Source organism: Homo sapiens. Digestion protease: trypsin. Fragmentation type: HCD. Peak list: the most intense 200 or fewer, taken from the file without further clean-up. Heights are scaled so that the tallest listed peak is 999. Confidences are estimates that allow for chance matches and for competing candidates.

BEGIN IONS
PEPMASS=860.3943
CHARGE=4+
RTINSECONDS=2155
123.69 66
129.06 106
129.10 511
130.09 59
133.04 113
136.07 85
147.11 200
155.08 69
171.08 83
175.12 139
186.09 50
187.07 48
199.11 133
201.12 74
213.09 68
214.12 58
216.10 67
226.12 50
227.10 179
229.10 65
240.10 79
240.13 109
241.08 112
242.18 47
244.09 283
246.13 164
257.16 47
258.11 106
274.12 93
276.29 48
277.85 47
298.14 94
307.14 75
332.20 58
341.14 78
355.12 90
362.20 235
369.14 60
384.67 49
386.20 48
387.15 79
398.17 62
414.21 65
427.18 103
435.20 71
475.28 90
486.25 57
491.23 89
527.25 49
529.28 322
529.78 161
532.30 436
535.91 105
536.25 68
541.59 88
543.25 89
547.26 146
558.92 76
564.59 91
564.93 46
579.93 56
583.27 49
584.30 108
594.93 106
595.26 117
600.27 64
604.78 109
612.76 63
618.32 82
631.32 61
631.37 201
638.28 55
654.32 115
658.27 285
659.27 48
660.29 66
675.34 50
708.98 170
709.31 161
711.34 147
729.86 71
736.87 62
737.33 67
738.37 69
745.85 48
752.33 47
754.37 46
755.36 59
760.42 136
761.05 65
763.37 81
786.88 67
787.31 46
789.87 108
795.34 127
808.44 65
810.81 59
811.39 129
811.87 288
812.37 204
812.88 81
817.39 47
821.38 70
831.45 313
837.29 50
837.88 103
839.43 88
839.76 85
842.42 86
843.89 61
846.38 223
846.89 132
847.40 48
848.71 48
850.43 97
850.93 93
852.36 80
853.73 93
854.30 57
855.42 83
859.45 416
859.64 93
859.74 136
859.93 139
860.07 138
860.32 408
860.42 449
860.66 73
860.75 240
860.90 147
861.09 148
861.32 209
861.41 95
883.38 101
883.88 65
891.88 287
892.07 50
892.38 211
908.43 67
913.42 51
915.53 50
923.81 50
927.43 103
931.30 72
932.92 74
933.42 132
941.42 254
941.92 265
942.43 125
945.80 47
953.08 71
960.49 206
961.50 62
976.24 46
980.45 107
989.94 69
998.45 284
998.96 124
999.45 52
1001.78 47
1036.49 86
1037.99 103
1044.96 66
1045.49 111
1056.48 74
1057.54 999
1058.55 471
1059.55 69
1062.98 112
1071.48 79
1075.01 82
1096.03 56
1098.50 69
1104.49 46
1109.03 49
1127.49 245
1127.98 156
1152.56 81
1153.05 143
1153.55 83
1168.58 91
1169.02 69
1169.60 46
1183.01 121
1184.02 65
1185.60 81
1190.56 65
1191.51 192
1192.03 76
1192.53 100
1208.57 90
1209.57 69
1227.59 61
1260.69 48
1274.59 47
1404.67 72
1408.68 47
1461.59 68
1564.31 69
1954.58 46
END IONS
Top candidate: RQEEN(+0.98)HGKLDVNSNC(+57.02)VNEEQPEAEVGISQK
Estimated probability: 0.90
Other candidates: RQ(+0.98)EENHGKLDVNSNC(+57.02)VNEEQPEAEVGISQK (confidence 0.05)
The peaks do not settle the modification site.
Mods: deamidation on N5 and carbamidomethylation on C15
Precursor error: -7.9 ppm
Species: Homo sapiens
Measured neutral mass: 3437.548 Da
Ion assignments, taking the likeliest candidate: 147.11 -> y1, 362.20 -> y3, 475.28 -> y4, 532.30 -> y5, 631.37 -> y6, 760.42 -> y7, 831.45 -> y8, 960.49 -> y9, 1057.54 -> y10, 529.28 -> y10++, 1185.60 -> y11, 821.38 -> y29++++, 414.21 -> b3, 543.25 -> b4, 658.27 -> b5, 795.34 -> b6, 398.17 -> b6++, 852.36 -> b7, 980.45 -> b8, 547.26 -> b9++, 1208.57 -> b10, 604.78 -> b10++, 654.32 -> b11++, 711.34 -> b12++, 811.87 -> b14++, 541.59 -> b14+++, 891.88 -> b15++, 594.93 -> b15+++, 941.42 -> b16++, 998.45 -> b17++, 1062.98 -> b18++, 708.98 -> b18+++, 1127.49 -> b19++, 1191.51 -> b20++, 129.10 -> y1-H2O, 130.09 -> y1-NH3, 257.16 -> y2-H2O, 1168.58 -> y11-NH3, 584.30 -> y11-H2O++, 1190.56 -> b10-H2O, 745.85 -> b13-H2O++, 883.38 -> b15-NH3++, 932.92 -> b16-NH3++, 989.94 -> b17-NH3++, 1183.01 -> b20-NH3++, 199.11 -> int. PE-CO, 201.12 -> int. IS, 214.12 -> int. VN, 216.10 -> int. SQ, 226.12 -> int. QP, 227.10 -> int. PE, 240.10 -> int. QE-H2O, 242.18 -> int. KL, 244.09 -> int. NE, 258.11 -> int. QE, 298.14 -> int. PEA, 369.14 -> int. QEE-H2O, 386.20 -> int. GISQ, 387.15 -> int. QEE, 427.18 -> int. PEAE, 583.27 -> int. PEAEVG, 133.04 -> imm C(cam), 529.78 -> y10++ iso1, 595.26 -> b15+++ iso1, 659.27 -> b5 iso1, 709.31 -> b18+++ iso1, 812.37 -> b14++ iso1, 812.88 -> b14++ iso2, 883.88 -> b15-NH3++ iso1, 892.38 -> b15++ iso1, 933.42 -> b16-NH3++ iso1, 941.92 -> b16++ iso1, 942.43 -> b16++ iso2, 961.50 -> y9 iso1, 998.96 -> b17++ iso1, 999.45 -> b17++ iso2, 1058.55 -> y10 iso1, 1059.55 -> y10 iso2, 1127.98 -> b19++ iso1, 1209.57 -> b10 iso1